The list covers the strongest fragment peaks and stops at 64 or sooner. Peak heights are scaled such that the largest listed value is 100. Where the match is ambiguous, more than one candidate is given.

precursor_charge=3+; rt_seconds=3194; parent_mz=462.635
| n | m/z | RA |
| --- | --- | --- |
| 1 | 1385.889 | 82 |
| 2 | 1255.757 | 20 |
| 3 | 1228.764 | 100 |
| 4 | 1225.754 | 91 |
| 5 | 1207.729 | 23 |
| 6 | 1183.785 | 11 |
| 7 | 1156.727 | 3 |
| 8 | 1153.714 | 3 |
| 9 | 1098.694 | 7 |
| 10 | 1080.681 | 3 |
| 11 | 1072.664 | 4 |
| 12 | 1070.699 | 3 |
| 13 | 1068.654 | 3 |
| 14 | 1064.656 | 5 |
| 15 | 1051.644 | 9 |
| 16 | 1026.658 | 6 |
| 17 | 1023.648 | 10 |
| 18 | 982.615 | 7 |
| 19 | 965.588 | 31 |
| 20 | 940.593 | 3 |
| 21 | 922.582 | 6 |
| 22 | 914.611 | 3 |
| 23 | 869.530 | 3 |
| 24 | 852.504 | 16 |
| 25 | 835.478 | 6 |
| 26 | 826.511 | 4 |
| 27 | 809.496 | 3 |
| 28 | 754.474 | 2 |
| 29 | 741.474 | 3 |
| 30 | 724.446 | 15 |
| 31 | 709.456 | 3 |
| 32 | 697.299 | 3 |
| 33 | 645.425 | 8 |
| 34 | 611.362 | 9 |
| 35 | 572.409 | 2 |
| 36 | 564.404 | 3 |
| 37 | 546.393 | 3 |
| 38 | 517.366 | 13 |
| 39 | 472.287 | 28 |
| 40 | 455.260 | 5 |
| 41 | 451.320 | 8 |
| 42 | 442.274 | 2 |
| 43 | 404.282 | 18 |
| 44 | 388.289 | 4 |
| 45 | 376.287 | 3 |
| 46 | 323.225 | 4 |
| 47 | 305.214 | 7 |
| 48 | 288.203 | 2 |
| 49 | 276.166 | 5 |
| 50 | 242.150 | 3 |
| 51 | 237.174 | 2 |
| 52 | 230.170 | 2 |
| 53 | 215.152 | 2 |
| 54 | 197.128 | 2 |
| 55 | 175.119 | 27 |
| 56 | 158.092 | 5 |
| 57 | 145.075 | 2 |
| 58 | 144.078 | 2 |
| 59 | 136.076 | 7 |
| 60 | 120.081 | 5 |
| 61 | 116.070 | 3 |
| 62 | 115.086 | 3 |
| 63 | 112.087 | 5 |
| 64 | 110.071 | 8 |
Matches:
1. [+304.2071]-VLQLRPLSR: 70%
2. [+304.2071]-VQLLRPLSR: 5%
The peaks leave doubt about the order of one residue pair.
Peaks accounted for, taking the likeliest candidate: 175.119 (y1) | 472.287 (y4) | 741.474 (y6) | 869.530 (y7) | 982.615 (y8) | 404.282 (b1) | 517.366 (b2) | 645.425 (b3) | 914.611 (b5) | 158.092 (y1-NH3) | 455.260 (y4-NH3) | 611.362 (y5-NH3) | 724.446 (y6-NH3) | 852.504 (y7-NH3) | 965.588 (y8-NH3) | 376.287 (a1) | 1385.889 (precursor) | 112.087 (imm(R-NH3)) | 305.214 (whole tag)

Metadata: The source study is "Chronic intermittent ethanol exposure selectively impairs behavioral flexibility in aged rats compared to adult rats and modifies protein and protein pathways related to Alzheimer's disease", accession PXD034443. Organism: Rattus norvegicus. Experimental condition: material: hippocampus; time: aged (70 weeks old at start); tmt mix: ethanol gavage and water gavage rats; fraction: 21. Enzyme used for proteolysis: trypsin. Spectra were acquired on Q Exactive HF.